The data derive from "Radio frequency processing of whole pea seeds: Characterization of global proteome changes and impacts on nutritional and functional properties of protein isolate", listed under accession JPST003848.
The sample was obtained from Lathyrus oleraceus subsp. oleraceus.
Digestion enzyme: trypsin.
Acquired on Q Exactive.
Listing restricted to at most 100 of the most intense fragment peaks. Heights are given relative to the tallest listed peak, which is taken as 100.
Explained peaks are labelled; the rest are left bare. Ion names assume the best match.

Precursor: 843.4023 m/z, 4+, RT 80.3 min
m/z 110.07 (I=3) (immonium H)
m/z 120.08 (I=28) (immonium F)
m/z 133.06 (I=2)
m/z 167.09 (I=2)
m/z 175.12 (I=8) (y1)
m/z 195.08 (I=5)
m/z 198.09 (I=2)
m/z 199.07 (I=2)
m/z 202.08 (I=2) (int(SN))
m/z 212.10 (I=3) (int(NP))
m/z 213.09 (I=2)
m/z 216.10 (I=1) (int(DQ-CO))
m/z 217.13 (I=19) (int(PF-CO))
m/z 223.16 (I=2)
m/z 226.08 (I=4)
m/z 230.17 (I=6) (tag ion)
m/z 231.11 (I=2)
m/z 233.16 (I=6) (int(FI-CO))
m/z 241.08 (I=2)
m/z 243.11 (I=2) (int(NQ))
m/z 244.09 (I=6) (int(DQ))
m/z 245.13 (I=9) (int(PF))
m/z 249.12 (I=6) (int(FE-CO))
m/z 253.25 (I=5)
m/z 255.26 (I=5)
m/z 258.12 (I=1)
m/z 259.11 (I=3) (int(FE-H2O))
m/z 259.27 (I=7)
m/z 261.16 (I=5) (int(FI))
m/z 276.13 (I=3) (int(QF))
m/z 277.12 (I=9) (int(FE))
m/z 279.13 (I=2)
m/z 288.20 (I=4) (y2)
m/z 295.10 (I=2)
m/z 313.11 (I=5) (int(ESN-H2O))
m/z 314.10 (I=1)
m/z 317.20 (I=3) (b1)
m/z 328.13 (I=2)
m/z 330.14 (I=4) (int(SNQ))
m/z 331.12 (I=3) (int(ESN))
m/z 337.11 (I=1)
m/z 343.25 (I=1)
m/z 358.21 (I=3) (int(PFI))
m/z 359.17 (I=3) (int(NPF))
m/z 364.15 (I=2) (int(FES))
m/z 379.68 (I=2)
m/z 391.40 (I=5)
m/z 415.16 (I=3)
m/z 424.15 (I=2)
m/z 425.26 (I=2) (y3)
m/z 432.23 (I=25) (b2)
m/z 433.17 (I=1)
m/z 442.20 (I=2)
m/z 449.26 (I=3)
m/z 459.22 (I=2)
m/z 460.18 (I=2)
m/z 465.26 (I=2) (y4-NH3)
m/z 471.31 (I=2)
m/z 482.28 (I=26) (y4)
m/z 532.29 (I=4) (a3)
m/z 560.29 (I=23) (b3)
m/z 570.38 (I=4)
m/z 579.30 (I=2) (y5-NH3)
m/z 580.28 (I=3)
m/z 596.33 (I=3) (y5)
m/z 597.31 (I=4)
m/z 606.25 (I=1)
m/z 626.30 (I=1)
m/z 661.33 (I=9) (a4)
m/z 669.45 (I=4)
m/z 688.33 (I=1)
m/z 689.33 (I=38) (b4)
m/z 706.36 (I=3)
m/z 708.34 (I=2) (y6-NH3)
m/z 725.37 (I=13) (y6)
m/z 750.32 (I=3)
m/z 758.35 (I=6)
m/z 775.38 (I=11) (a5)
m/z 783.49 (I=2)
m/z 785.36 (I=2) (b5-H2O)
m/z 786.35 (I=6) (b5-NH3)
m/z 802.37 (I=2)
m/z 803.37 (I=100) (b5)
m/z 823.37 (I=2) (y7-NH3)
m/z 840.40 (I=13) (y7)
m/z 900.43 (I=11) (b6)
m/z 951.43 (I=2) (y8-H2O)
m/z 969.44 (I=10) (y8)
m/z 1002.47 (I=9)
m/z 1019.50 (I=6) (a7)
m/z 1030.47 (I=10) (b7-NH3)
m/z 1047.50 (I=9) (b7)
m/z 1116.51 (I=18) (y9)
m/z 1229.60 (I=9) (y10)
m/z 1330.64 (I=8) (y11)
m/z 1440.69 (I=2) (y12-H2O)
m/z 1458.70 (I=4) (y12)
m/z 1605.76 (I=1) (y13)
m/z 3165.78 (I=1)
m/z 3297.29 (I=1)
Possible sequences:
- [+229.1629]-SDQENPFIFESNQFQTLFEN[+0.9840]ENGHIR, moderate, 75%
- [+229.1629]-SDQENPFIFESNQFQTLFENEN[+0.9840]GHIR, very low, 25%
The peaks do not settle the modification site.
From protein: Cupin type-1 domain-containing protein (KIW84_056028, A0A9D4X1R0); Neutral mass: 3369.580 Da